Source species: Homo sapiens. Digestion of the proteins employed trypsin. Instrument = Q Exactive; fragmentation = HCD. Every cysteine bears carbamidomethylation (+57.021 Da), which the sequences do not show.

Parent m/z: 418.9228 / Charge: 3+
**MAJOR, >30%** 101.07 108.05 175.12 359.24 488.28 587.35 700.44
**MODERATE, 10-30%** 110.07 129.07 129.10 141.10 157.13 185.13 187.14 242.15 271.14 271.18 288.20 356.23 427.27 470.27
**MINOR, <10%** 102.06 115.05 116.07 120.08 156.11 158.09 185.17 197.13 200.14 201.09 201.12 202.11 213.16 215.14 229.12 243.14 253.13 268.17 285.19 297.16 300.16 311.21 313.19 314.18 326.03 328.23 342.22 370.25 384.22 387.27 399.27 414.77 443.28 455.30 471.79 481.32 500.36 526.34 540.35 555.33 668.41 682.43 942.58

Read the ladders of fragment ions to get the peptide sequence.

The neutral mass calculated from the precursor m/z 418.9228 and charge 3+ is 1253.747 Da.

y series | from C-terminus | start H2O + H+ (19.018):
y1 175.12: +156.10 = R
y2 288.20: +113.08 = L/I
y3 359.24: +71.04 = A
y4 488.28: +129.04 = E
y5 587.35: +99.07 = V
y6 700.44: +113.09 = L/I
y? 942.58: +242.14 = a gap that may be E + L/I, or K + N (this step gives no order)
Whole peptide (MH+) minus the last y ion: 312.17 = an unread stretch

Reading the b ions from the N-terminus, with a proton (1.007) as the start:
b? 129.07: +128.06 = a gap that may be Q, or A + G (this step gives no order)
b? 242.15: +113.08 = L/I
b? 313.19: +71.04 = A
b? 555.33: +242.14 = a gap that may be E + L/I, or K + N (this step gives no order)
b? 668.41: +113.08 = L/I

What the steps support is [128.06 Da]LA[242.14 Da]LVEALR; they leave the rest open. Mass does not tell L from I, so L stands for either.

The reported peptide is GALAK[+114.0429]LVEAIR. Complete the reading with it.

128.06: GA, 128.059 by calculation
242.14: K[+114.0429], 242.138 by calculation
Its calculated mass is 1253.746 Da, and the precursor gives 1253.747.

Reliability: 99%
Fragment ions:
| m/z | ion |
|---|---|
| 488.28 | y4+ |
| 175.12 | y1+ |
| 587.35 | y5+ |
| 359.24 | y3+ |
| 700.44 | y6+ |
| 101.07 | a2+ |
| 242.15 | b3+ |
| 129.07 | b2+ |
| 427.27 | int. LAK[+114.0429] |
| 157.13 | int. AL-CO |
| 288.20 | y2+ |
| 356.23 | int. K[+114.0429]L |
| 470.27 | y4-H2O+ |
| 185.13 | int. AL |
| 271.18 | y2-NH3+ |
| 555.33 | b5+ |
| 668.41 | b6+ |
| 158.09 | y1-NH3+ |
| 185.17 | int. LV-CO |
| 314.18 | int. AK[+114.0429] |
| 313.19 | b4+ |
| 471.79 | y7++ |
| 328.23 | int. K[+114.0429]L-CO |
| 540.35 | int. LAK[+114.0429]L |
| 201.09 | int. EA |
| 455.30 | int. K[+114.0429]LV |
| 342.22 | y3-NH3+ |
| 229.12 | int. VE |
| 201.12 | int. VE-CO |
| 102.06 | imm(E) |
| 942.58 | y7+ |
| 213.16 | int. LV |
| 285.19 | a4+ |
| 300.16 | int. VEA |
| 682.43 | y6-H2O+ |
| 526.34 | int. AK[+114.0429]LV |